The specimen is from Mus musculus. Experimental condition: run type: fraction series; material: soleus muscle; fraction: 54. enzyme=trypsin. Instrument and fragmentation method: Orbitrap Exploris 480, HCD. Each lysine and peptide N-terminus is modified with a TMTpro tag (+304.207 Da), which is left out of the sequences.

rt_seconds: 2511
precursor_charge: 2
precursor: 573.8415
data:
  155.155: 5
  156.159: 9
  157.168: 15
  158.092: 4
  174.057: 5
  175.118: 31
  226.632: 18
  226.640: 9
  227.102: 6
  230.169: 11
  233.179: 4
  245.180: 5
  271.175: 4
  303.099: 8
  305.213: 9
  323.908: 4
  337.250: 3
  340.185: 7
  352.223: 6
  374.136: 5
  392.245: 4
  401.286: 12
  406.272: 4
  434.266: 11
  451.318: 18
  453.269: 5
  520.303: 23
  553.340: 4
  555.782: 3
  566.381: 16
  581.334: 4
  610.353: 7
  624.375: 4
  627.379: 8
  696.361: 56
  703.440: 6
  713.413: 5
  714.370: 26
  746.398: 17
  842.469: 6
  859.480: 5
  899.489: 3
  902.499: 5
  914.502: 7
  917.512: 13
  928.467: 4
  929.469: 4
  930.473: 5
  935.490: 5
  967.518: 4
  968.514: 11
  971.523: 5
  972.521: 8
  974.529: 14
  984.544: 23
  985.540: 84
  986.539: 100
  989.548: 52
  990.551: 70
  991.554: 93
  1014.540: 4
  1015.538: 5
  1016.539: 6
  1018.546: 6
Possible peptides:
#1 SQPELLR | fairly high, 90%
Mods: only the fixed ones | Molecular formula: C44[13C]7H88N12[15N]2O15 | Error: -3.9 ppm | Cleavages seen: 5 of 6 | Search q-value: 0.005 | Species: Mus musculus | Residues whose order the peaks leave open: P3-E4
Matched peaks:
175.12,y1
520.30,b2
746.40,b4
401.29,y3
305.21,whole tag
627.38,y5
610.35,y5-NH3
859.48,b5
392.25,b1
158.09,y1-NH3
271.18,y2-NH3